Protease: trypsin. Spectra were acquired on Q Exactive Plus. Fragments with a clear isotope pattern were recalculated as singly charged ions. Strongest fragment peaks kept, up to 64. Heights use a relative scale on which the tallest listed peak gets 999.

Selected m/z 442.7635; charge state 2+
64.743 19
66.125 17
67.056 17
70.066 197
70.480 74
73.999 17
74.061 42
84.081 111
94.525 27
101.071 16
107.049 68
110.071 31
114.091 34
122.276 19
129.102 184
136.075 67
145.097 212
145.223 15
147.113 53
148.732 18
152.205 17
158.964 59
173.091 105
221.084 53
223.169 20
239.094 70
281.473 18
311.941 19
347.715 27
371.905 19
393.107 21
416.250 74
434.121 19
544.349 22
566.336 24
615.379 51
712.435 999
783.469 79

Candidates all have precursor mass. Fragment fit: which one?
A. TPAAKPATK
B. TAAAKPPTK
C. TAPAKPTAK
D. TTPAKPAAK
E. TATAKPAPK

C
The b and y ions that match come to 6 for A, 4 for B, 8 for C, 2 for D and 4 for E.

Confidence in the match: 99%
Ion assignments:
712.435 → y7
145.097 → a2
70.066 → imm(P)
129.102 → y1-18
84.081 → imm(K-17)
173.091 → b2
783.469 → y8
416.250 → y4
147.113 → y1
615.379 → y6
74.061 → a1
347.715 → y7-18^2+
566.336 → b6
544.349 → y5